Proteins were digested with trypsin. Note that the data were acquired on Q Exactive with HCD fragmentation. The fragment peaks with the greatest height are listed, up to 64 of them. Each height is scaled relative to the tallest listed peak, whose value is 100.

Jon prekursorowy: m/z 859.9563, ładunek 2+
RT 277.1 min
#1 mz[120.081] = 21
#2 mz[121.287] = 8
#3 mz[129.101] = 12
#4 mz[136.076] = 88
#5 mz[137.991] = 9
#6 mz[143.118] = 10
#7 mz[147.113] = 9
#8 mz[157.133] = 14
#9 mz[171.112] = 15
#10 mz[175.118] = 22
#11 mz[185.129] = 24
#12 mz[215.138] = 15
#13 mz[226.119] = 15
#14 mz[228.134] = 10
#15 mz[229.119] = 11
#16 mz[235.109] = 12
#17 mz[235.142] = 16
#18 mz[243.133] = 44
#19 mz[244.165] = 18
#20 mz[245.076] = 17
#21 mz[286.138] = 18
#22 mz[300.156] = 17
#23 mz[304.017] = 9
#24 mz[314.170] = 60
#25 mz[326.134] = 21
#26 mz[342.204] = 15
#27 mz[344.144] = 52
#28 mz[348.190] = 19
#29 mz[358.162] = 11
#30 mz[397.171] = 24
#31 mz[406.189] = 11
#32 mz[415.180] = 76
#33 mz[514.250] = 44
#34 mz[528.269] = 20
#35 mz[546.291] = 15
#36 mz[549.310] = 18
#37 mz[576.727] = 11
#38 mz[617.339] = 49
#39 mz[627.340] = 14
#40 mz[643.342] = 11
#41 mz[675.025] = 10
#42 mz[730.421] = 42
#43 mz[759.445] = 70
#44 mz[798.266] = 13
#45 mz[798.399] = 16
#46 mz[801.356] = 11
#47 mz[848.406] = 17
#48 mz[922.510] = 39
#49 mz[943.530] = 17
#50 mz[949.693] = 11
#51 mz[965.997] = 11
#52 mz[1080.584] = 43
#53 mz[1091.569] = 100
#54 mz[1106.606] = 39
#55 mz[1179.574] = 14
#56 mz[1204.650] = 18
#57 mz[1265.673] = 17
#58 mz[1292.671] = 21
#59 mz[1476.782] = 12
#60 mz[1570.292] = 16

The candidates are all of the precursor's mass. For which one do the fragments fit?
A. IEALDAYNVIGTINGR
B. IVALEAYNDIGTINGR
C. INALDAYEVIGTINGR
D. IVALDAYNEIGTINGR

A fits best. Looking at matched b and y ions, we get 9 for A, 3 for B, 4 for C and 3 for D.

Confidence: 99%
Fragment assignments: 136.076: imm Y | 175.118: y1 | 215.138: a2 | 243.133: b2 | 300.156: internal ALD | 314.170: b3 | 617.339: y6 | 730.421: y7 | 943.530: y9 | 1106.606: y10 | 1292.671: y12 | 1476.782: y14